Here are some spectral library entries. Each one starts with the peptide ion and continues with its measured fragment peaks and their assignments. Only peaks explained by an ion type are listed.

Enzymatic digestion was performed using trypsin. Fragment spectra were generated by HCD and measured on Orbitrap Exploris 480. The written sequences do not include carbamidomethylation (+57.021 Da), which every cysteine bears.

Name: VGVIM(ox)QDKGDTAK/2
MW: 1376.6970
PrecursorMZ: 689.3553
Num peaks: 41
200.139 4 y2-H2O
218.150 14 y2
228.171 3 a3
256.166 60 b3
261.127 3 internal-IM(ox)
270.181 4 internal-GVI
276.101 4 internal-M(ox)Q
319.198 39 y3
341.255 15 a4
369.250 8 b4
391.129 3 internal-M(ox)QD
434.224 4 y4
452.288 8 b5-CH4SO
473.236 15 y5-H2O
491.247 21 y5
496.230 3 y9-H2O^2
505.235 22 y9^2
529.778 27 y10-CH4SO^2
552.771 4 y10-H2O^2
561.777 52 y10^2
607.824 22 y12-CH4SO^2
619.341 26 y6
639.822 37 y12^2
657.357 100 parent-CH4SO^2
734.368 20 y7
759.370 5 b7
844.417 7 y8-H2O
845.400 13 y8-NH3
862.426 32 y8
945.464 46 y9-CH4SO
991.454 6 y9-H2O
995.514 6 b10-CH4SO
1009.462 45 y9
1058.547 17 y10-CH4SO
1059.516 11 b10
1104.537 3 y10-H2O
1122.547 16 y10
1160.564 4 b11
1167.602 4 b12-CH4SO
1231.600 5 b12
1278.633 3 y12
Match confidence: 99%

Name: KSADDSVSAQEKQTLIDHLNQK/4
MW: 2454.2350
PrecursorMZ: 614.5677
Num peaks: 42
200.139 4 internal-LN-CO
216.134 6 b2
228.134 6 internal-LN
258.144 4 y2-NH3
274.103 4 internal-SAD
320.182 27 y5^2
377.695 10 y6^2
386.677 6 b8-H2O^2
389.130 5 internal-SADD
389.214 11 y3
402.198 7 b4
422.196 4 b9-H2O^2
434.238 9 y7^2
502.298 12 y4
584.979 14 y15^3
585.312 29 y15^3 isotope
604.257 23 b6
610.310 100 parent-NH3^4
610.560 97 parent-NH3^4 isotope
703.324 18 b7
733.901 15 y12^2
738.351 17 b14^2
754.382 30 y6
770.383 16 b21^3
776.387 21 y21^3
776.720 39 y21^3 isotope
789.420 15 y13-NH3^2
833.448 17 y14^2
861.396 8 b9
867.466 18 y7
876.963 41 y15^2
908.947 9 b17^2
909.448 13 b17^2 isotope
970.012 6 y17^2
980.550 5 y8
1027.527 5 y18^2
1028.031 8 y18^2 isotope
1081.597 5 y9
1085.040 9 y19^2
1085.543 15 y19^2 isotope
1118.499 7 b11
1209.659 4 y10
Match confidence: 99%

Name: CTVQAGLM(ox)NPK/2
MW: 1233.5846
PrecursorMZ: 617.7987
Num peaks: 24
212.103 12 internal-NP
228.135 19 internal-VQ
234.091 62 a2
244.075 77 b2-H2O
244.166 38 y2
262.086 75 b2
333.160 9 a3
343.144 58 b3-H2O
358.209 18 y3
361.155 27 b3
441.248 10 y4-CH4SO
489.214 7 b4
505.245 13 y4
560.251 10 b5
608.796 11 parent-H2O^2
611.352 28 y6-CH4SO
675.350 78 y6
682.388 26 y7-CH4SO
746.387 100 y7
810.447 29 y8-CH4SO
857.418 45 y8-NH3
874.445 73 y8
909.515 34 y9-CH4SO
973.515 48 y9
Match confidence: 99%

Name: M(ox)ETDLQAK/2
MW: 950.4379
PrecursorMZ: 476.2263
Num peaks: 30
200.139 4 y2-H2O
201.123 2 y2-NH3
213.087 9 b2-CH4SO
218.150 30 y2
242.149 3 internal-LQ
249.090 23 a2
259.075 11 b2-H2O
277.085 18 b2
314.135 2 b3-CH4SO
328.198 4 y3-H2O
329.182 13 y3-NH3
346.208 11 y3
357.177 2 internal-DLQ
378.133 2 b3
444.227 100 parent-CH4SO^2
459.292 18 y4
467.221 9 parent-H2O^2
467.711 13 parent-NH3^2
542.246 3 b5-CH4SO
557.292 1 y5-NH3
574.319 24 y5
578.247 2 a5
606.241 3 b5
657.355 9 y6-H2O
670.303 4 b6-CH4SO
675.366 64 y6
734.301 1 b6
741.338 4 b7-CH4SO
786.398 11 y7-H2O
804.408 19 y7
Match confidence: 99%

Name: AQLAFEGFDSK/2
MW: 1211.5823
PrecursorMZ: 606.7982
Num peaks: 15
200.103 100 b2
234.145 13 y2
313.187 29 b3
349.173 7 y3
384.224 8 b4
449.166 5 internal-EGFD
496.240 4 y4
553.261 28 y5
562.275 6 y10-H2O^2
664.292 5 y6-H2O
682.303 23 y6
829.371 57 y7
900.407 74 y8
1013.492 91 y9
1124.522 8 y10-NH3
Match confidence: 99%